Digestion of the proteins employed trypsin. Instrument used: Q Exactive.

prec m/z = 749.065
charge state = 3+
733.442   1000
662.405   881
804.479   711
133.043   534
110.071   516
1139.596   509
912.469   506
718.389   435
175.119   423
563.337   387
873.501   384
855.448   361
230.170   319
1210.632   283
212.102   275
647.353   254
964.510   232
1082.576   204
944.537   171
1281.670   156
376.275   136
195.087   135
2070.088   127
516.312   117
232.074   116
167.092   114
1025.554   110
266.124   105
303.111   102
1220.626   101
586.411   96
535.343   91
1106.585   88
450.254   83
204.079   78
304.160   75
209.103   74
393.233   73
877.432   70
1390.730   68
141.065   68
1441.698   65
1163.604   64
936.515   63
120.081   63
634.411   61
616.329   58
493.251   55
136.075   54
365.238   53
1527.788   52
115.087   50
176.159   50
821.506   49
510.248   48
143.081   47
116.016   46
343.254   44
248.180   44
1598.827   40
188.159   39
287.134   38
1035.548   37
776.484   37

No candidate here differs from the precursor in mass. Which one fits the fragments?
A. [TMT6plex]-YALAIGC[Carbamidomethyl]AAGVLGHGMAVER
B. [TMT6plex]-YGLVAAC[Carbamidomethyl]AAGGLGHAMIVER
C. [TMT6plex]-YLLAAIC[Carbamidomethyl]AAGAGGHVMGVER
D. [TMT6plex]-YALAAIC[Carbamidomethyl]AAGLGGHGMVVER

B, which is [TMT6plex]-YGLVAAC[Carbamidomethyl]AAGGLGHAMIVER.

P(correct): 0.99
Peak identities: 110.071 [H immonium] | 115.087 [int AA-CO] | 133.043 [C(cam) immonium] | 136.075 [Y immonium] | 143.081 [int AA] | 167.092 [int GH-CO] | 175.119 [y1] | 195.087 [int GH] | 204.079 [int AC[Carbamidomethyl]-CO] | 209.103 [int HA] | 230.170 [tag ion] | 232.074 [int AC[Carbamidomethyl]] | 266.124 [int GHA] | 287.134 [y2-NH3] | 303.111 [int AAC[Carbamidomethyl]] | 304.160 [y2] | 365.238 [a1] | 393.233 [b1] | 450.254 [b2] | 516.312 [y4] | 535.343 [a3] | 563.337 [b3] | 634.411 [a4] | 647.353 [y5] | 662.405 [b4] | 718.389 [y6] | 733.442 [b5] | 776.484 [a6] | 804.479 [b6] | 855.448 [y7] | 912.469 [y8] | 936.515 [a7] | 964.510 [b7] | 1025.554 [y9] | 1035.548 [b8] | 1082.576 [y10] | 1106.585 [b9] | 1139.596 [y11] | 1163.604 [b10] | 1210.632 [y12] | 1220.626 [b11] | 1281.670 [y13] | 1390.730 [b13] | 1441.698 [y14] | 1527.788 [b14] | 1598.827 [b15]